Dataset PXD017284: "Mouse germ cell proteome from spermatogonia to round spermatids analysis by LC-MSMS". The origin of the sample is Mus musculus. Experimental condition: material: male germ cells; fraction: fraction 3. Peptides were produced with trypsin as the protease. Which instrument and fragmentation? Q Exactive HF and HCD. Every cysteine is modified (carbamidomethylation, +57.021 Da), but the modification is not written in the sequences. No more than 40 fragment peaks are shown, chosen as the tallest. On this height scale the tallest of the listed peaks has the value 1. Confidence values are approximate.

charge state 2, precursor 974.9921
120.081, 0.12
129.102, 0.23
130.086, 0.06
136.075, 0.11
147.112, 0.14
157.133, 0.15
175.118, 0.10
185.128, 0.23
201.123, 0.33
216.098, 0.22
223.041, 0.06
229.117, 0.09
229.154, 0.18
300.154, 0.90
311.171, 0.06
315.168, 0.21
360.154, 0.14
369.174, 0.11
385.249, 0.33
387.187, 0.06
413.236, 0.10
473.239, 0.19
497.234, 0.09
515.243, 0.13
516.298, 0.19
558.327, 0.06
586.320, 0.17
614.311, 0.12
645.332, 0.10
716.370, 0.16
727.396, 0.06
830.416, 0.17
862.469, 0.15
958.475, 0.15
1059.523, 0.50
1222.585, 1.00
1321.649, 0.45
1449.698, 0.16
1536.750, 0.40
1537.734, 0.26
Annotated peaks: 229.15 [y2 +PL], 385.25 [y3 +R], 516.30 [y4 +M], 645.33 [y5 +E], 716.37 [y6 +A], 830.42 [y7 +N], 958.48 [y8 +Q], 1059.52 [y9 +T], 1222.59 [y10 +Y], 1321.65 [y11 +V], 1449.70 [y12 +Q], 1536.75 [y13 +S], 185.13 [b2 +IA], 300.15 [b3 +D], 413.24 [b4 +I], 727.40 [b7 +SQV], 157.13 [a2], 201.12 [internal-IS], 216.10 [internal-SQ], 229.12 [internal-DI], 315.17 [internal-SQV], 387.19 [internal-ADIS], 136.08 [imm Y]
Proposed peptide: IADISQVYTQNAEMRPL 0.99
Mods: none
Calculated monoisotopic mass: 1947.9724 Da
Precursor error: -1.4 ppm
Intensity explained: 74%
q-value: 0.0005
Protein: Proteasome subunit alpha type-6 (Psma6, Q9QUM9)
Stretches of unproven order: I1-A2, P16-L17